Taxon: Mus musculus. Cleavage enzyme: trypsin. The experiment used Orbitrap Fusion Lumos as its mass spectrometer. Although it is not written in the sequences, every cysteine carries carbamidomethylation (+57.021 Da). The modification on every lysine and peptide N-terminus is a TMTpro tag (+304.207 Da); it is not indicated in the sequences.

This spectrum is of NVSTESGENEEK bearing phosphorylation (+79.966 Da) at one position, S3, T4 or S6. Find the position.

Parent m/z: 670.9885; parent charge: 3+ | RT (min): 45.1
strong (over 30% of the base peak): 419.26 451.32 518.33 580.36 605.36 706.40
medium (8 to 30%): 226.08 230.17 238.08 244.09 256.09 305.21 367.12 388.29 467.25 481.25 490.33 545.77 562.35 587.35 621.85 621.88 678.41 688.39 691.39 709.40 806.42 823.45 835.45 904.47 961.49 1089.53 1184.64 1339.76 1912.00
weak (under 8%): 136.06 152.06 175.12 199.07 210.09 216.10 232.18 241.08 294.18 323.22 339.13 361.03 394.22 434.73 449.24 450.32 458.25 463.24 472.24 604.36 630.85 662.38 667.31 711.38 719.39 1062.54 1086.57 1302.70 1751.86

S6 carries the modification: NVSTES[Phospho]GENEEK. The assignment to S6 agrees with b4 at 706.40 and b5 at 835.45, while the assignment to T4 does not. The assignment to S6 agrees with b3 at 605.36, b4 at 706.40 and b5 at 835.45, while the assignment to S3 does not.

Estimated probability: 99%
Annotated peaks:
451.32,y1
580.36,y2
709.40,y3
823.45,y4
419.26,b1
518.33,b2
605.36,b3
706.40,b4
835.45,b5
562.35,y2-H2O
691.39,y3-H2O
806.42,y4-NH3
587.35,b3-H2O
688.39,b4-H2O
904.47,b6-H3PO4
961.49,b7-H3PO4
490.33,a2
678.41,a4
216.10,internal EN-CO
226.08,internal EN-H2O
244.09,internal EN
305.21,cleaved tag